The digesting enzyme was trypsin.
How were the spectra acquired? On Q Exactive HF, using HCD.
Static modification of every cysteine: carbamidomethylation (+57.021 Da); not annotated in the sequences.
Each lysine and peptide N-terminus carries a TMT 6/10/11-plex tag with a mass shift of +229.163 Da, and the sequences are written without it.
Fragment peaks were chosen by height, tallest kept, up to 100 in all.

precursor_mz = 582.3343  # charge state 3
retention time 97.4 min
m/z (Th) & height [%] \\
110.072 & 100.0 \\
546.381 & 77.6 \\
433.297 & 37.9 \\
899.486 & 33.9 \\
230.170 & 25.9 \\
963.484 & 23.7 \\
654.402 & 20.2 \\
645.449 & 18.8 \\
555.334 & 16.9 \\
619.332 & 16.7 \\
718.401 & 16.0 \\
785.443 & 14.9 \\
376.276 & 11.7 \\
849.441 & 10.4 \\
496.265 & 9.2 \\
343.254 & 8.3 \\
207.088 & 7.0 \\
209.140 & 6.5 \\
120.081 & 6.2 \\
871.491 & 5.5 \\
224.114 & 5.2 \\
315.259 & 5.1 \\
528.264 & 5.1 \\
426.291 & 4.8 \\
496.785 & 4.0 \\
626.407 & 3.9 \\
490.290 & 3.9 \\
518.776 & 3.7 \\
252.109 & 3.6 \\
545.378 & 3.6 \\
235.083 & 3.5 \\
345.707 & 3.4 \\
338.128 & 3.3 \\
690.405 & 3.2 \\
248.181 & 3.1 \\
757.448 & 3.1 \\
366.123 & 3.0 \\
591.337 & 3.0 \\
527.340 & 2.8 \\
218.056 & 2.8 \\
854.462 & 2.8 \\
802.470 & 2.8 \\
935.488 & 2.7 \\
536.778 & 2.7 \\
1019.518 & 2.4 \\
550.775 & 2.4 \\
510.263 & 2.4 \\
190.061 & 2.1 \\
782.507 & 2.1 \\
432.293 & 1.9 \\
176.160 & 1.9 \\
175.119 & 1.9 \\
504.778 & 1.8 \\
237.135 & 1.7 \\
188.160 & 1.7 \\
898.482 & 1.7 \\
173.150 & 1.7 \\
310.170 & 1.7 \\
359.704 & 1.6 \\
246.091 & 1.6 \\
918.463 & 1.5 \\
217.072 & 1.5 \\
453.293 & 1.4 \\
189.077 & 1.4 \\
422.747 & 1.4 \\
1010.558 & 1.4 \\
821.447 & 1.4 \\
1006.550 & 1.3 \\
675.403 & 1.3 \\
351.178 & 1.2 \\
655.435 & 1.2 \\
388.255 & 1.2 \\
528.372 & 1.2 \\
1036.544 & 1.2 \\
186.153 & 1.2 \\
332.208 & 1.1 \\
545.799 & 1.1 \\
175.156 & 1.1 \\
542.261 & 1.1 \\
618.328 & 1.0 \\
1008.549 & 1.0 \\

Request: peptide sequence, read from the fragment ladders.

The precursor's neutral mass is 1743.981 Da, given m/z 582.3343 and charge 3+.

The y series is read from the C-terminus and starts from water plus a proton (19.018):
y1 376.276: +357.258 = K(+229.16)
y2 433.297: +57.021 = G
y3 546.381: +113.084 = L/I
y4 645.449: +99.068 = V
y5 782.507: +137.058 = H
What is left from the last y ion to MH+: 962.48 = a gap, not read here

b series, N-terminal end first, starting from the mass of a proton (1.007):
b1 343.254: +342.247 = L/I with the terminal +229.16
b2 490.290: +147.036 = M(+15.99)
b3 619.332: +129.042 = E
b4 718.401: +99.069 = V
b5 849.441: +131.040 = M
b6 963.484: +114.043 = N

It matches LM(ox)EVMNHVLGK, which is 1743.978 Da by calculation. The mass differences alone cannot distinguish L from I.

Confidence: 99%
Assigned peaks: 376.28 [y1], 433.30 [y2], 546.38 [y3], 645.45 [y4], 782.51 [y5], 343.25 [b1], 490.29 [b2], 619.33 [b3], 718.40 [b4], 849.44 [b5], 963.48 [b6], 550.78 [b7++], 528.37 [y3-H2O], 1010.56 [y7-NH3], 426.29 [b2-CH4SO], 555.33 [b3-CH4SO], 654.40 [b4-CH4SO], 785.44 [b5-CH4SO], 899.49 [b6-CH4SO], 1036.54 [b7-CH4SO], 542.26 [b7-NH3++], 315.26 [a1], 591.34 [a3], 690.41 [a4], 821.45 [a5], 935.49 [a6], 209.14 [int HV-CO], 224.11 [int NH-CO], 237.14 [int HV], 246.09 [int MN], 252.11 [int NH], 351.18 [int NHV], 110.07 [H immonium], 230.17 [whole tag]